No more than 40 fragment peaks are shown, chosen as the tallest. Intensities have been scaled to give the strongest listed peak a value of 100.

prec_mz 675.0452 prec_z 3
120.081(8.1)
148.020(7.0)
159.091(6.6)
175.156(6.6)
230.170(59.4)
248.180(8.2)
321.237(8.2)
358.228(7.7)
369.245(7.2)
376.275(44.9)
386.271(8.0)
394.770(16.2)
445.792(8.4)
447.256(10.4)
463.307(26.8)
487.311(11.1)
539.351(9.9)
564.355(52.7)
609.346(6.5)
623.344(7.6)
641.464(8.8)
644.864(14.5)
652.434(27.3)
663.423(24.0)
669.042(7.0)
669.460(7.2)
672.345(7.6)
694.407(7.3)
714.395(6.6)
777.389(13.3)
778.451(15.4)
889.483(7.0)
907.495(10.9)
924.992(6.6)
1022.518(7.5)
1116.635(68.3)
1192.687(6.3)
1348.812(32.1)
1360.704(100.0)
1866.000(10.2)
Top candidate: [TMT6plex]-RIGIFGQDEDVTSK[TMT6plex]
Confidence: 99%
Mods: a TMT 6/10/11-plex tag on the N-terminus and a TMT 6/10/11-plex tag on K14 | Precursor error: -0.7 ppm | Intensity explained: 72% | Cleavages seen: 9 of 13 | Protein: Sarcoplasmic/endoplasmic reticulum calcium ATPase 2 (Atp2a2, O55143) | Position in protein: 637-650 | Taxon: Mus musculus | Neutral mass: 2022.114 Da
Fragment matches: 120.081 immonium F; 230.170 whole tag; 376.275 y1; 386.271 b1; 463.307 y2; 539.351 b3-NH3; 564.355 y3; 623.344 b9^2; 641.464 a4; 652.434 b4-NH3; 663.423 y4; 669.042 parent-H2O^3; 669.460 b4; 672.345 b10-NH3^2; 778.451 y5; 889.483 y6-H2O; 907.495 y6; 1022.518 y7; 1116.635 b8; 1360.704 b10

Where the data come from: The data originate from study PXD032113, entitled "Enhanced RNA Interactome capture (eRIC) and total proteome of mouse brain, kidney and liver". Sample origin: Mus musculus. Recorded for this sample: strain: C57BL/6J; genotype: wild type. Protease used: trypsin. Spectra were acquired on Orbitrap Fusion Lumos.